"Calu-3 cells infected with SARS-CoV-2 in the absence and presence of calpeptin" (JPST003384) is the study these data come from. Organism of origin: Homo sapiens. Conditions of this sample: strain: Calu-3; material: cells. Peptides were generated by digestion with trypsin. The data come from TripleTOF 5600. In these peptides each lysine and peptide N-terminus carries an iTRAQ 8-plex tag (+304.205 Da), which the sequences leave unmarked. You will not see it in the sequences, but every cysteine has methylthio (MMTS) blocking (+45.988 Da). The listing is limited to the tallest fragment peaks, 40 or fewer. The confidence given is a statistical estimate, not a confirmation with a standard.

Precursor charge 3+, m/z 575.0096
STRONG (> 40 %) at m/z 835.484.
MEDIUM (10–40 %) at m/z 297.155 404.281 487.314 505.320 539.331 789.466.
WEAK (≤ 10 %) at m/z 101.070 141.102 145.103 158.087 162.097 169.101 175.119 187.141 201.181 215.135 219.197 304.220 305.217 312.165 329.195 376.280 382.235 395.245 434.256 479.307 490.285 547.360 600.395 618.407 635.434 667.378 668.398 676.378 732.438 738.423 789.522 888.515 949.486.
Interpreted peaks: 101.070 imm Q, 175.119 y1, 297.155 internal PAQ, 312.165 y3-17, 329.195 y3, 376.280 a1, 404.281 b1, 487.314 b2-18, 505.320 b2, 539.331 y5, 600.395 b3-18, 618.407 b3, 667.378 y6, 738.423 y7, 789.466 b5, 835.484 y8
Best hit: VTLNGVPAQPLGPR
Probability correct: 99%
Close rivals: none
PTMs: only the fixed ones
Monoisotopic mass: 1722.0095 Da
Matched intensity: 70%
Residues the ladder does not order: N4-G5, P10-L11, G12-P13